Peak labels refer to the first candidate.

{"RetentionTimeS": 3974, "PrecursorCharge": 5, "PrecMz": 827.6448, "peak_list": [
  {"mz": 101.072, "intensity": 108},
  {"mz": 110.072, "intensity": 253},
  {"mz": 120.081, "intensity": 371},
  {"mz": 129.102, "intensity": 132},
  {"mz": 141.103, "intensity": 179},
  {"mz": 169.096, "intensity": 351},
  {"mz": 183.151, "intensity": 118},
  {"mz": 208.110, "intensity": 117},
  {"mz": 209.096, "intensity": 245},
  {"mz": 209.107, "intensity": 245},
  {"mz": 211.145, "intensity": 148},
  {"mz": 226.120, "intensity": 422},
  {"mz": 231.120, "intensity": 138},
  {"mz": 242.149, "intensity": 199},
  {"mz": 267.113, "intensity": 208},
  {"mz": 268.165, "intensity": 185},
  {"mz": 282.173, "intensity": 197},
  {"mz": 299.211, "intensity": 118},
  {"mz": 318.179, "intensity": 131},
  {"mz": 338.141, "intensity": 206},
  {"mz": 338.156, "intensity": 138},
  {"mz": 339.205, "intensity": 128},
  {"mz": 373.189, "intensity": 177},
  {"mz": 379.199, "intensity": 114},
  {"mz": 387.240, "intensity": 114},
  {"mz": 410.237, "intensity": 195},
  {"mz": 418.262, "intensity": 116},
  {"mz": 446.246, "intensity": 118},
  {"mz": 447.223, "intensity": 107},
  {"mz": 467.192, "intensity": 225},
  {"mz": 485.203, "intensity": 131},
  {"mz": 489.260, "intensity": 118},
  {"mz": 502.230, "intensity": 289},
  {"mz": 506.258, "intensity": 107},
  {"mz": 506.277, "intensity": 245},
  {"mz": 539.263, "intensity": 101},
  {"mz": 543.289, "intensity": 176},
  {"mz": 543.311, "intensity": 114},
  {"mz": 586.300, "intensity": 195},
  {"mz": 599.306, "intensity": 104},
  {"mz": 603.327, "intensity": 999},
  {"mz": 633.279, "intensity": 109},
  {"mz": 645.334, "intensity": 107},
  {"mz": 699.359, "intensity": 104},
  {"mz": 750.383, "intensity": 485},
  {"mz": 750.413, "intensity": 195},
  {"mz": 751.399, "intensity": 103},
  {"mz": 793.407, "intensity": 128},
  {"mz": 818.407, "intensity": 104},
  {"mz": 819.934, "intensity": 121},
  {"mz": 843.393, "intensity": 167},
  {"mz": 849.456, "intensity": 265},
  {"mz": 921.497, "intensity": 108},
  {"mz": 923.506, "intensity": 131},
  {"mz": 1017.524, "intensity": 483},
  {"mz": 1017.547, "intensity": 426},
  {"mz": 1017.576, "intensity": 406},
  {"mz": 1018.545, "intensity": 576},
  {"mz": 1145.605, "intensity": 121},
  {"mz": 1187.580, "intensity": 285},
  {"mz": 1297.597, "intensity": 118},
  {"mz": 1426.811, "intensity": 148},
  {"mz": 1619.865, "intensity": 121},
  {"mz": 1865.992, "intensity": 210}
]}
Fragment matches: 603.33 y5; 750.38 y6; 1017.55 y9; 120.08 imm F; 502.23 internal-PQFE; 1187.58 b10; 849.46 y7; 110.07 imm H; 506.28 y4; 467.19 b4; 1865.99 b16; 338.14 b3; 410.24 internal-PALQ; 586.30 y5-NH3; 268.17 internal-PAV; 373.19 internal-PQF; 1426.81 y13; 318.18 internal-AVF; 339.21 internal-PLQ; 1619.87 y15-NH3; 819.93 b14^2; 1145.61 y10; 101.07 imm Q; 921.50 b8; 699.36 b12^2
Possible sequences:
* AHEELNVKHEPLQLVQPQFEMPLPALQPAVFPPSFR: 90%
Mods: none; Monoisotopic mass: 4133.1561 Da; Precursor error: +7.6 ppm; Bonds covered: 14 of 35; Source protein: Intraflagellar transport protein 52 homolog (Ift52, Q62559); Protein positions: 310-345; Taxon: Mus musculus; Neutral mass: 4133.188 Da; Residues whose order the peaks leave open: A1-E3, L5-K8, H9-E10, P11-L12, Q13-L14, V15-Q16, P17-L23, P24-L26, P28-A29, P33-R36

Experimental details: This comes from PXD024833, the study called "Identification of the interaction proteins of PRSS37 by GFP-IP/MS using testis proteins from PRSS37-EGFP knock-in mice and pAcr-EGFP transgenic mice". Sample source (organism): Mus musculus. The sample: material: testis; genotype: PRSS37-EGFP knock-in heterozygous; extract: anti-GFP immunoprecipitation. Protease used: trypsin. MS/MS acquired on TripleTOF 5600.